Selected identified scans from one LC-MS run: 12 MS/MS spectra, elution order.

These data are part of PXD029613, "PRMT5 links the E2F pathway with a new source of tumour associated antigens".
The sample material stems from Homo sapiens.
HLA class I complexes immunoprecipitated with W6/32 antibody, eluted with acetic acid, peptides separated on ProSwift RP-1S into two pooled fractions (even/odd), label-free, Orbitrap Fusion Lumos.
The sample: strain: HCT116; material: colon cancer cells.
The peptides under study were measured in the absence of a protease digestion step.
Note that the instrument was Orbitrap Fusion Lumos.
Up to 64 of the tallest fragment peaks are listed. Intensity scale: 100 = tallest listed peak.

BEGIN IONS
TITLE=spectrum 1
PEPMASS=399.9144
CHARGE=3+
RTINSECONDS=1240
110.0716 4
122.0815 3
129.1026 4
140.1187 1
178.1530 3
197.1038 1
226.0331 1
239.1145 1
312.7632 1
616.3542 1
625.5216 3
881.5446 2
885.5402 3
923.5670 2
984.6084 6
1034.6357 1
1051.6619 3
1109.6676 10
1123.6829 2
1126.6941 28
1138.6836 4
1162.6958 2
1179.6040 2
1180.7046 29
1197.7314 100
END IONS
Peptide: GRVIRGQRKGA (0.90)
Theoretical neutral mass: 1196.7214 Da | Precursor error: -0.0 ppm | Source protein: Large ribosomal subunit protein uL2 (RPL8, P62917) | Observed mass: 1196.721 Da
Assigned peaks: [(616.3542, "y6+"), (885.5402, "y8+"), (984.6084, "y9+"), (923.5670, "b8+"), (1051.6619, "b9+"), (1123.6829, "y10-NH3+"), (197.1038, "b2-NH3+"), (1034.6357, "b9-NH3+"), (1197.7314, "precursor+")]

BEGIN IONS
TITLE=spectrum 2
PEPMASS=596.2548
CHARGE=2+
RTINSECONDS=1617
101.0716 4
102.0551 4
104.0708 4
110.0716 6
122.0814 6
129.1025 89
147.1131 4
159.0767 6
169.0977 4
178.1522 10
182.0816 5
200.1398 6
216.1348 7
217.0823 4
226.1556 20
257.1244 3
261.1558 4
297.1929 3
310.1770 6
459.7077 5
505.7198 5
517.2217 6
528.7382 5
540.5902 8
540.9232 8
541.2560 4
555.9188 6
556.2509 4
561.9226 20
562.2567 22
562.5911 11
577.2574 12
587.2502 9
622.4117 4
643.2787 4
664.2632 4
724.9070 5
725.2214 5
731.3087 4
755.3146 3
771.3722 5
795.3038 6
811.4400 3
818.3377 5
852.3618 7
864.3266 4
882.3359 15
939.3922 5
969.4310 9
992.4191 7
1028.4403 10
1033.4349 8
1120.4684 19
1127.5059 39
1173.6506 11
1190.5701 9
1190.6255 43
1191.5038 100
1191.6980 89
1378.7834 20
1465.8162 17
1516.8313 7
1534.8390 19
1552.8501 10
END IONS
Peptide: ASDM(ox)KDMSKY (0.90)
Theoretical neutral mass: 1190.4948 Da | Precursor error: +0.2 ppm | Source protein: Suppressor of IKBKE 1 (SIKE1, Q9BRV8) | Observed mass: 1190.495 Da
Assigned peaks: [(182.0816, "y1+"), (310.1770, "y2+"), (643.2787, "y5+"), (771.3722, "y6+"), (459.7077, "y7++"), (1033.4349, "y8+"), (517.2217, "y8++"), (1120.4684, "y9+"), (159.0767, "b2+"), (664.2632, "b6+"), (795.3038, "b7+"), (882.3359, "b8+"), (505.7198, "b9++"), (969.4310, "y8-CH4SO+"), (731.3087, "b7-CH4SO+"), (818.3377, "b8-CH4SO+"), (864.3266, "b8-H2O+"), (992.4191, "b9-H2O+"), (587.2502, "precursor-H2O++"), (1191.5038, "precursor+")]

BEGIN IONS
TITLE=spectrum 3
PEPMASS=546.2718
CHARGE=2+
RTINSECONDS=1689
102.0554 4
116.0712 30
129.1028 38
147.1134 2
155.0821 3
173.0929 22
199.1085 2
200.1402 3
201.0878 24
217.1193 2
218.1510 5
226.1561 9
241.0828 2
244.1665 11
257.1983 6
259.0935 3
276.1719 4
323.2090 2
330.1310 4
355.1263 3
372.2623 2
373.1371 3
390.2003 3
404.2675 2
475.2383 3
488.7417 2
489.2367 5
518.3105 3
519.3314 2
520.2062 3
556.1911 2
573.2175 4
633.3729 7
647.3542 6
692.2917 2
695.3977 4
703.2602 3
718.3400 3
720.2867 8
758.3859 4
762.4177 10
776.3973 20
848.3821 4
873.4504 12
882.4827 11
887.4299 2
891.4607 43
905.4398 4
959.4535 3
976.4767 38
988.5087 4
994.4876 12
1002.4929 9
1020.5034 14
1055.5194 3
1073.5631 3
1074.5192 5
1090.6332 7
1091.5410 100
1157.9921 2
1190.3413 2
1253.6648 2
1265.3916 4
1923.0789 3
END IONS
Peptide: AEEENFKKP (0.99)
Theoretical neutral mass: 1090.5295 Da | Precursor error: -0.4 ppm | Source protein: Mortality factor 4-like protein 2 (MORF4L2, Q15014) | Observed mass: 1090.529 Da
Assigned peaks: [(116.0712, "y1+"), (244.1665, "y2+"), (372.2623, "y3+"), (519.3314, "y4+"), (633.3729, "y5+"), (762.4177, "y6+"), (891.4607, "y7+"), (1020.5034, "y8+"), (201.0878, "b2+"), (330.1310, "b3+"), (573.2175, "b5+"), (720.2867, "b6+"), (848.3821, "b7+"), (976.4767, "b8+"), (488.7417, "b8++"), (226.1561, "y2-H2O+"), (873.4504, "y7-H2O+"), (1002.4929, "y8-H2O+"), (556.1911, "b5-NH3+"), (703.2602, "b6-NH3+"), (959.4535, "b8-NH3+"), (173.0929, "a2+"), (692.2917, "a6+"), (1091.5410, "precursor+"), (241.0828, "int(EE-H2O)"), (257.1983, "int(KK)"), (259.0935, "int(EE)"), (276.1719, "int(FK)"), (355.1263, "int(EEN-H2O)"), (373.1371, "int(EEN)"), (404.2675, "int(FKK)"), (518.3105, "int(NFKK)"), (520.2062, "int(EENF)"), (102.0554, "Imm-E")]

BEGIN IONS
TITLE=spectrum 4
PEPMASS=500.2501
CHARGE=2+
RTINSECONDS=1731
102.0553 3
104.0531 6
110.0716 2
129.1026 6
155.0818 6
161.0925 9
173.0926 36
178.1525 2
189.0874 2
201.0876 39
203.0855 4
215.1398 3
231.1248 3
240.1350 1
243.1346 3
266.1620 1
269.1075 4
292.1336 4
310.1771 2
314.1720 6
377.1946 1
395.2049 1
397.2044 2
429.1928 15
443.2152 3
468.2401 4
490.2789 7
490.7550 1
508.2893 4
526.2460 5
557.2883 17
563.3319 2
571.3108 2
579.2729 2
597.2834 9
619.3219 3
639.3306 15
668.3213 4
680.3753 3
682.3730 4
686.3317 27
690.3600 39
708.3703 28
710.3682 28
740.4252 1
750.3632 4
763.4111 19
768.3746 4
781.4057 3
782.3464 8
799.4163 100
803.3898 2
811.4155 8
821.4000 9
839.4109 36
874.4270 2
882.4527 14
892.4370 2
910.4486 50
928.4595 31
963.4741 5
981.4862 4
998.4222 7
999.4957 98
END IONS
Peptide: AELEKHMAA (0.99)
Theoretical neutral mass: 998.4855 Da | Precursor error: +0.1 ppm | Source protein: Ribosome-binding protein 1 (RRBP1, Q9P2E9) | Observed mass: 998.486 Da
Assigned peaks: [(161.0925, "y2+"), (292.1336, "y3+"), (429.1928, "y4+"), (557.2883, "y5+"), (686.3317, "y6+"), (799.4163, "y7+"), (928.4595, "y8+"), (201.0876, "b2+"), (314.1720, "b3+"), (443.2152, "b4+"), (571.3108, "b5+"), (708.3703, "b6+"), (839.4109, "b7+"), (910.4486, "b8+"), (668.3213, "y6-H2O+"), (781.4057, "y7-H2O+"), (690.3600, "b6-H2O+"), (821.4000, "b7-H2O+"), (892.4370, "b8-H2O+"), (173.0926, "a2+"), (680.3753, "a6+"), (811.4155, "a7+"), (882.4527, "a8+"), (999.4957, "precursor+"), (203.0855, "int(MA)"), (215.1398, "int(EL-CO)"), (243.1346, "int(EL)"), (266.1620, "int(KH)"), (269.1075, "int(HM)"), (377.1946, "int(EKH-H2O)"), (395.2049, "int(EKH)"), (397.2044, "int(KHM)"), (468.2401, "int(KHMA)"), (508.2893, "int(LEKH)"), (526.2460, "int(EKHM)"), (102.0553, "Imm-E"), (104.0531, "Imm-M"), (110.0716, "Imm-H")]

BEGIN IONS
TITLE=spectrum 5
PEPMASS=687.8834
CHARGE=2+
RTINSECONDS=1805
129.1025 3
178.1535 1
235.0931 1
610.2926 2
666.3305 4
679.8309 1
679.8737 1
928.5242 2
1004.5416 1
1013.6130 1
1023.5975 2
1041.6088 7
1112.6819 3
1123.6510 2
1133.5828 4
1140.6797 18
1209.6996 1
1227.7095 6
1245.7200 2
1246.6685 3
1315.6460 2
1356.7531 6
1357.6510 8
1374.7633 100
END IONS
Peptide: KIETRDGKLVSE (0.99)
Theoretical neutral mass: 1373.7514 Da | Precursor error: +0.6 ppm | Source protein: Keratin, type II cytoskeletal 8 (KRT8, P05787) | Observed mass: 1373.752 Da
Assigned peaks: [(235.0931, "y2+"), (1004.5416, "y9+"), (1133.5828, "y10+"), (1246.6685, "y11+"), (928.5242, "b8+"), (1041.6088, "b9+"), (1140.6797, "b10+"), (1227.7095, "b11+"), (1023.5975, "b9-H2O+"), (1123.6510, "b10-NH3+"), (1209.6996, "b11-H2O+"), (1013.6130, "a9+"), (1112.6819, "a10+"), (1374.7633, "precursor+")]

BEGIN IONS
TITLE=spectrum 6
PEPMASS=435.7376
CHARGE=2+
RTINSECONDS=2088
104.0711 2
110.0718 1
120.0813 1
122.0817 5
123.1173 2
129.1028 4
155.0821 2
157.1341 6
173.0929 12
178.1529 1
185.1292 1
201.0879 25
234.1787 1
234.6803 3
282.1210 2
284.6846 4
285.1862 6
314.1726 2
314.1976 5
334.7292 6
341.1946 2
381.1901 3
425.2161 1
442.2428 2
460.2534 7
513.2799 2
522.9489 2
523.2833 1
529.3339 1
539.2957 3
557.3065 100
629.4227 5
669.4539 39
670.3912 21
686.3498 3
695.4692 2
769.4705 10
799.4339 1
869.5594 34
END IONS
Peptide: AELPSRTP (0.99)
Theoretical neutral mass: 869.4607 Da | Precursor error: -0.0 ppm | Source protein: Torsin-4A (TOR4A, Q9NXH8) | Observed mass: 869.461 Da
Assigned peaks: [(460.2534, "y4+"), (557.3065, "y5+"), (670.3912, "y6+"), (799.4339, "y7+"), (201.0879, "b2+"), (314.1726, "b3+"), (442.2428, "y4-H2O+"), (539.2957, "y5-H2O+"), (173.0929, "a2+"), (341.1946, "int(PSR)")]

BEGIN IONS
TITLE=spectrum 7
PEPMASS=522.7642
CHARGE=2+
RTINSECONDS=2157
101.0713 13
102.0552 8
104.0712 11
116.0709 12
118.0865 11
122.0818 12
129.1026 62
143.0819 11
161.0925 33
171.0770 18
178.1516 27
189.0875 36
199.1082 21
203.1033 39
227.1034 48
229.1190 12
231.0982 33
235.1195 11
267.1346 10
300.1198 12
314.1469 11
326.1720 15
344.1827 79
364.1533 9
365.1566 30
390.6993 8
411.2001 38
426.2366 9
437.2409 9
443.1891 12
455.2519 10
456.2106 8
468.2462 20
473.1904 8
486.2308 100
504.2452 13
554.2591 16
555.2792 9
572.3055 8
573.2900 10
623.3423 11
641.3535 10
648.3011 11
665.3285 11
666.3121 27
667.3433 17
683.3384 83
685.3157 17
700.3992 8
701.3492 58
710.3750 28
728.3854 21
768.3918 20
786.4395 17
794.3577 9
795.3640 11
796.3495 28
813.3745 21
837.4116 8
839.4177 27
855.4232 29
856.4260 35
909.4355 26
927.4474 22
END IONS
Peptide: EEKVSQPEV (0.99)
Theoretical neutral mass: 1043.5135 Da | Precursor error: +0.3 ppm | Source protein: Telomeric repeat-binding factor 2-interacting protein 1 (TERF2IP, Q9NYB0) | Observed mass: 1043.514 Da
Assigned peaks: [(118.0865, "y1+"), (344.1827, "y3+"), (786.4395, "y7+"), (573.2900, "b5+"), (701.3492, "b6+"), (927.4474, "b8+"), (229.1190, "y2-H2O+"), (326.1720, "y3-H2O+"), (468.2462, "b4-H2O+"), (235.1195, "b4-NH3++"), (555.2792, "b5-H2O+"), (683.3384, "b6-H2O+"), (390.6993, "b7-H2O++"), (909.4355, "b8-H2O+"), (102.0552, "a1+"), (231.0982, "a2+"), (101.0713, "Imm-Q")]

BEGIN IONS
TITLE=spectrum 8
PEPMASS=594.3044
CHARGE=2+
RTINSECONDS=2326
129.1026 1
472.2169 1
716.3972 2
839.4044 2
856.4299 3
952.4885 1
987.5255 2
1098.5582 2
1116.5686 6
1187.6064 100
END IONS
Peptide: AERDLRDIEA (0.98)
Theoretical neutral mass: 1186.5942 Da | Precursor error: +0.0 ppm | Source protein: Protein strawberry notch homolog 2 (SBNO2, Q9Y2G9) | Observed mass: 1186.594 Da
Assigned peaks: [(716.3972, "y6+"), (987.5255, "y8+"), (1116.5686, "y9+"), (472.2169, "b4+"), (856.4299, "b7+"), (1098.5582, "b9+"), (839.4044, "b7-NH3+"), (952.4885, "b8-NH3+"), (1187.6064, "precursor+")]

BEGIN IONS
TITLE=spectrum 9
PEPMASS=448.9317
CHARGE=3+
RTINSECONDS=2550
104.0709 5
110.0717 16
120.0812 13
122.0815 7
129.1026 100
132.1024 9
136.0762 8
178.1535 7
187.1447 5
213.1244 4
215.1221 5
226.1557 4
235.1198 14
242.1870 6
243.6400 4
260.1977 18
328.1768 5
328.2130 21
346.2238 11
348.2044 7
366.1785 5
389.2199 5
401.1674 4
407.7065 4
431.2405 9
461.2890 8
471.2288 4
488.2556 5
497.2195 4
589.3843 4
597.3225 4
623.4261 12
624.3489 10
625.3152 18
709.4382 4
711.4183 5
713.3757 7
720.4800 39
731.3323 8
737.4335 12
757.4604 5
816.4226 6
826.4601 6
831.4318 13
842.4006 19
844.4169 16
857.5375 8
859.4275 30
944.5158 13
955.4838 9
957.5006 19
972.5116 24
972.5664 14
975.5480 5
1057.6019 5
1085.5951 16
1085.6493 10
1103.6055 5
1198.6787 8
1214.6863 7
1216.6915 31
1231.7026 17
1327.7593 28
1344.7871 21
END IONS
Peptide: KMLDHPHIIKL (0.99)
Theoretical neutral mass: 1343.7748 Da | Precursor error: -1.1 ppm | Source protein: Serine/threonine-protein kinase SIK2 (SIK2, Q9H0K1) | Observed mass: 1343.773 Da
Assigned peaks: [(132.1024, "y1+"), (260.1977, "y2+"), (187.1447, "y3++"), (623.4261, "y5+"), (720.4800, "y6+"), (857.5375, "y7+"), (972.5664, "y8+"), (1085.6493, "y9+"), (1216.6915, "y10+"), (488.2556, "b4+"), (625.3152, "b5+"), (859.4275, "b7+"), (972.5116, "b8+"), (1085.5951, "b9+"), (242.1870, "y2-H2O+"), (1198.6787, "y10-H2O+"), (471.2288, "b4-NH3+"), (842.4006, "b7-NH3+"), (955.4838, "b8-NH3+"), (597.3225, "a5+"), (831.4318, "a7+"), (944.5158, "a8+"), (1057.6019, "a9+"), (1344.7871, "precursor+"), (348.2044, "int(PHI)"), (366.1785, "int(LDH)"), (461.2890, "int(PHII)"), (497.2195, "int(MLDH)"), (589.3843, "int(PHIIK)"), (110.0717, "Imm-H")]

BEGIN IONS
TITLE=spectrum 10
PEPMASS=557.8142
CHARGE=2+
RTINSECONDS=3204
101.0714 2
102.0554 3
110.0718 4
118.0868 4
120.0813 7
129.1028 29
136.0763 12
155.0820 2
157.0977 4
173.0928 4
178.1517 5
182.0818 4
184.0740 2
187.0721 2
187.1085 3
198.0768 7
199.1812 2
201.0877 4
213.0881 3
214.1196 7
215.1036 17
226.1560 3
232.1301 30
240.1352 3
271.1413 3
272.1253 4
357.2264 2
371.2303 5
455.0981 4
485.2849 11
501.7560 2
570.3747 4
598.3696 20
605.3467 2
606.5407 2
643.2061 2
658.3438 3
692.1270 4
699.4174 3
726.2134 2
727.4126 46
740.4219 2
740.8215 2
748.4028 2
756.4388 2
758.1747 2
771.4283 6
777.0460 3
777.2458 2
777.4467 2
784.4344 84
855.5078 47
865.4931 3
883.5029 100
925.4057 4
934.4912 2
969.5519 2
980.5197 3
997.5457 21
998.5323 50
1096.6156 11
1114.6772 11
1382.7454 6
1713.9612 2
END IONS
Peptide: RLSQLEGVNV (0.99)
Theoretical neutral mass: 1113.6142 Da | Precursor error: -0.3 ppm | Source protein: Vacuolar protein sorting-associated protein 35 (VPS35, Q96QK1) | Observed mass: 1113.614 Da
Assigned peaks: [(118.0868, "y1+"), (232.1301, "y2+"), (357.2264, "b3+"), (485.2849, "b4+"), (598.3696, "b5+"), (727.4126, "b6+"), (784.4344, "b7+"), (883.5029, "b8+"), (997.5457, "b9+"), (214.1196, "y2-H2O+"), (215.1036, "y2-NH3+"), (865.4931, "b8-H2O+"), (980.5197, "b9-NH3+"), (570.3747, "a5+"), (699.4174, "a6+"), (756.4388, "a7+"), (855.5078, "a8+"), (969.5519, "a9+"), (129.1028, "int(GV-CO)"), (157.0977, "int(GV)"), (187.0721, "int(EG)"), (271.1413, "int(GVN)"), (101.0714, "Imm-Q"), (102.0554, "Imm-E")]

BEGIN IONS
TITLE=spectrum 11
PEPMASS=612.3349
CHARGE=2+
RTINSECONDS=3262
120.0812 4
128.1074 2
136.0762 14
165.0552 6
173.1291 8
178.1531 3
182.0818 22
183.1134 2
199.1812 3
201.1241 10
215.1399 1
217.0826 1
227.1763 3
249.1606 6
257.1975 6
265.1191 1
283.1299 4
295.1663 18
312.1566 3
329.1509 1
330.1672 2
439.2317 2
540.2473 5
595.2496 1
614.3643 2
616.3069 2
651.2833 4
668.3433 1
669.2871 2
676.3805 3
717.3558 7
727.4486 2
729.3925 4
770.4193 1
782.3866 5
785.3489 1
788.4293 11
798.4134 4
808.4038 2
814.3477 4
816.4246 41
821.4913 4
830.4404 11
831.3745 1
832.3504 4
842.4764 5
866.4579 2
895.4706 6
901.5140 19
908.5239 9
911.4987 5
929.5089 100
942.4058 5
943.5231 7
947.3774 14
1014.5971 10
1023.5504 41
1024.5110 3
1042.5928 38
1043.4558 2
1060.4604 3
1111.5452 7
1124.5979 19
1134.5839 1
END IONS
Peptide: VTDSGRTVILY (0.99)
Theoretical neutral mass: 1222.6558 Da | Precursor error: -0.4 ppm | Source protein: Nucleolar protein 11 (NOL11, Q9H8H0) | Observed mass: 1222.655 Da
Assigned peaks: [(182.0818, "y1+"), (295.1663, "y2+"), (821.4913, "y7+"), (908.5239, "y8+"), (1023.5504, "y9+"), (1124.5979, "y10+"), (201.1241, "b2+"), (616.3069, "b6+"), (717.3558, "b7+"), (816.4246, "b8+"), (929.5089, "b9+"), (1042.5928, "b10+"), (183.1134, "b2-H2O+"), (798.4134, "b8-H2O+"), (911.4987, "b9-H2O+"), (173.1291, "a2+"), (788.4293, "a8+"), (901.5140, "a9+"), (1014.5971, "a10+"), (199.1812, "int(IL-CO)"), (217.0826, "int(TD)"), (227.1763, "int(IL)"), (136.0762, "Imm-Y")]
Probably mixed in: LSEINKPNFY, charge 2, m/z 612.82; its peaks: y2+ 329.1509, b3+ 330.1672, y4+ 540.2473, y5+ 668.3433, y6+ 782.3866, y7+ 895.4706, y8+ 1024.5110, y9+ 1111.5452

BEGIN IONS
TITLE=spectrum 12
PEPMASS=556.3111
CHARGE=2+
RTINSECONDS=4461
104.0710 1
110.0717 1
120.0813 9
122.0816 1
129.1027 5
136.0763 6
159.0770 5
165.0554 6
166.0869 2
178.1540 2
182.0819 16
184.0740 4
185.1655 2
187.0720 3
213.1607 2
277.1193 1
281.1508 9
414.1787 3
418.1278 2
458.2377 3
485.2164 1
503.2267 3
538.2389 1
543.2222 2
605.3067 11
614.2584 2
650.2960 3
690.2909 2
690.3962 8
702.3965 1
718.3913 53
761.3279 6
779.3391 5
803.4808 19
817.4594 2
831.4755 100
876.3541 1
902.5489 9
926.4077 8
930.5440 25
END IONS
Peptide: VRSDFLLVY (0.99)
Theoretical neutral mass: 1110.6073 Da | Precursor error: +0.3 ppm | Source protein: Translation initiation factor eIF2B subunit epsilon (EIF2B5, Q13144) | Observed mass: 1110.608 Da
Assigned peaks: [(182.0819, "y1+"), (281.1508, "y2+"), (458.2377, "b4+"), (605.3067, "b5+"), (718.3913, "b6+"), (831.4755, "b7+"), (930.5440, "b8+"), (690.3962, "a6+"), (803.4808, "a7+"), (902.5489, "a8+"), (185.1655, "int(LV-CO)"), (213.1607, "int(LV)"), (120.0813, "Imm-F"), (136.0763, "Imm-Y")]